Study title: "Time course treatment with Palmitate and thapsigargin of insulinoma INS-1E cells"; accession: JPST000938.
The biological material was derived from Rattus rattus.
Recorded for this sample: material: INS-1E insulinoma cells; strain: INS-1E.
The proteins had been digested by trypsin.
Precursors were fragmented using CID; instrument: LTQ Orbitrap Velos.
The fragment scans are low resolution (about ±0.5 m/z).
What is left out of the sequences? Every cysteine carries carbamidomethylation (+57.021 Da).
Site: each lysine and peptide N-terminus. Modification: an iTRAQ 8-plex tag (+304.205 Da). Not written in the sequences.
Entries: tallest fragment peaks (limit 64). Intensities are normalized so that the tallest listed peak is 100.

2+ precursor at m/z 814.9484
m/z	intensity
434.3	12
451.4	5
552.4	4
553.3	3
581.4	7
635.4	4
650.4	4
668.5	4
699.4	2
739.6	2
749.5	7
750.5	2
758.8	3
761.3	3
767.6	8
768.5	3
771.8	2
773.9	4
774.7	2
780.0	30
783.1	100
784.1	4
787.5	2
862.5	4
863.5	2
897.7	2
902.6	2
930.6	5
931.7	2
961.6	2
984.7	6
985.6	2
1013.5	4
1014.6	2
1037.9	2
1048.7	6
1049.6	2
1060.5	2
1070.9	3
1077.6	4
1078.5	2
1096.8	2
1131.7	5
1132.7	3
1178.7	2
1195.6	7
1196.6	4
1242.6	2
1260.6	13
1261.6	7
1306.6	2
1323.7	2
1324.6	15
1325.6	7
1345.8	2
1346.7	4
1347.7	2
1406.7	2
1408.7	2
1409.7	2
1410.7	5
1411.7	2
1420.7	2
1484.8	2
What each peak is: 434.3 b1, 451.4 y1, 552.4 y2, 581.4 b2, 650.4 b3-H2O, 668.5 b3, 749.5 b4-H2O, 750.5 b4-H2O+i, 767.6 b4, 768.5 b4+i, 862.5 y4, 863.5 y4+i, 930.6 b5, 931.7 b5+i, 961.6 y5, 1048.7 y6, 1077.6 b6, 1078.5 b6+i, 1195.6 y7, 1196.6 y7+i
Peptide matches:
  EFSVYM[+15.9949]TK 0.99
PTMs: oxidation on M6; Formula: C60[13C]14H117N15[15N]2O21S; Calculated mass: 1627.8741 Da; Precursor error: +5.0 ppm; Matched intensity: 26%; Cleavages seen: 7 of 7; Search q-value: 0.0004; Order not fixed by the main ion series: none